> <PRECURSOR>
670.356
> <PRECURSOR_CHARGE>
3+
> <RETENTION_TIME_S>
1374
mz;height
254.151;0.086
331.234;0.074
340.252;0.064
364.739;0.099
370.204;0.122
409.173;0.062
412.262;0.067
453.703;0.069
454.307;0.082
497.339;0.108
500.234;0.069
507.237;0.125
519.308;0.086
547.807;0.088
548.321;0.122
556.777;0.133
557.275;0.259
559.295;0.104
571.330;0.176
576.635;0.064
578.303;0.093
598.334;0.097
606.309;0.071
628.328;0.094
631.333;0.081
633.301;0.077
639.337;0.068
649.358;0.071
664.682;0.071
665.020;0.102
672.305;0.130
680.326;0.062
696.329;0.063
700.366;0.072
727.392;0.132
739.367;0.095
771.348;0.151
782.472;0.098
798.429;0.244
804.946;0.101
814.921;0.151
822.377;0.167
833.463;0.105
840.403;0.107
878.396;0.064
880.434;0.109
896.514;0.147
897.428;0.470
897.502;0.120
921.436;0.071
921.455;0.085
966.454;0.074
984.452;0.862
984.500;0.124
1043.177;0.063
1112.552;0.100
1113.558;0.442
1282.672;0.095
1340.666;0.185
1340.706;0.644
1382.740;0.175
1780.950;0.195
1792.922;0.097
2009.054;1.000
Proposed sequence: DLDGKVVAVKSGTGSVDYAK (99%)
PTMs: none
Monoisotopic mass: 2008.0477 Da
Matched intensity: 46%
Backbone bonds with an ion: 12 of 19
From protein: Glutamine-binding periplasmic protein (glnH, P0AEQ5)
Protein positions: 128-147
Organism: Escherichia coli
Peaks accounted for: b11-H2O++ 547.807, y11++ 556.777, y12++ 606.309, b6 628.328, precursor-NH3+++ 664.682, precursor-NH3+++ isotope 665.020, b7 727.392, y7 739.367, b8 798.429, y16++ 804.946, b17++ 814.921, y17++ 833.463, y8 840.403, y9 897.428, b9 897.502, y10-H2O 966.454, y10 984.452, y11 1112.552, y13 1282.672, y18 1780.950, precursor 2009.054

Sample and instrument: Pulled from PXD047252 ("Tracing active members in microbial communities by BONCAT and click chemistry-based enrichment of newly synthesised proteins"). The study's record names Saccharomyces cerevisiae and Escherichia coli str. K-12 substr. W3110. Sample details: extract: newly synthesised protein eluate (amino acid-blocked streptavidin beads). Protein digestion was performed with trypsin. Instrument = Bruker Daltonics timsTOF series.